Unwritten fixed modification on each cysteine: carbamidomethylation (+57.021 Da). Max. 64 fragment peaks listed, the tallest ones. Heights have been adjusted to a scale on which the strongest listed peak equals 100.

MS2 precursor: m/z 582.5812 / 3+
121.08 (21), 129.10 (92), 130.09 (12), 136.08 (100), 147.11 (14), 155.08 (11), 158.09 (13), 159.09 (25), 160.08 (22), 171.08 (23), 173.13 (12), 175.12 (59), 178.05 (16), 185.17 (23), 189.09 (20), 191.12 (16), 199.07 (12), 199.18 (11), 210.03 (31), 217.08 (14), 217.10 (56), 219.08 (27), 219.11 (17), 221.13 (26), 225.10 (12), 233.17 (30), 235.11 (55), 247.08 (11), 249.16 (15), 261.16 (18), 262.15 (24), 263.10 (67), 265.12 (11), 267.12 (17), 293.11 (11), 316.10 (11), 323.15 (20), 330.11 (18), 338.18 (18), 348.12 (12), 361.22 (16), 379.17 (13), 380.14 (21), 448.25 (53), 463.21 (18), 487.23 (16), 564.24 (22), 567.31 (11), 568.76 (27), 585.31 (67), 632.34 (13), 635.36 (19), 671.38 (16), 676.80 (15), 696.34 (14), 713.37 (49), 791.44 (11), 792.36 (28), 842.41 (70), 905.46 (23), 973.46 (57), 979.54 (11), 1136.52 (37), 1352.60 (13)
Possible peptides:
#1 FDMSEYMEQHSVSR (99%)
PTMs: none | Elemental formula: C73H108N20O26S2 | Precursor error: +1.9 ppm | Explained intensity: 53% | Bonds covered: 11 of 13 | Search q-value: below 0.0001 | Source protein: Heat shock protein, putative (BN1205_076550, A0A0F7V187) | Residues: 634-647 | Species: Toxoplasma gondii | Measured neutral mass: 1744.722 Da
Ion assignments:
- y1+, 175.12
- y2+, 262.15
- y3+, 361.22
- y4+, 448.25
- y5+, 585.31
- y6+, 713.37
- y7+, 842.41
- y8+, 973.46
- y8++, 487.23
- y9+, 1136.52
- y9++, 568.76
- y11+, 1352.60
- y11++, 676.80
- b2+, 263.10
- y1-NH3+, 158.09
- y6-NH3+, 696.34
- a2+, 235.11
- MS internal, 219.08
- HS internal, 225.10
- DM internal, 247.08
- EY-CO internal, 265.12
- EY internal, 293.11
- MSE-H2O internal, 330.11
- MSE internal, 348.12
- SEY internal, 380.14
- immonium Y, 136.08

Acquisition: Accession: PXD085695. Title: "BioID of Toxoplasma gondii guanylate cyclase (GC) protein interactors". Sample origin: Toxoplasma gondii RH. Recorded for this sample: strain: RH; material: tachyzoites (purified from human foreskin fibroblasts); treatment: biotin 160 µM; time: 18 h; medium: D10 medium on human foreskin fibroblasts; extract: streptavidin pull-down of biotinylated proteins, on-bead trypsin digest. Proteins were subjected to digestion with trypsin. Spectra were acquired on Q Exactive.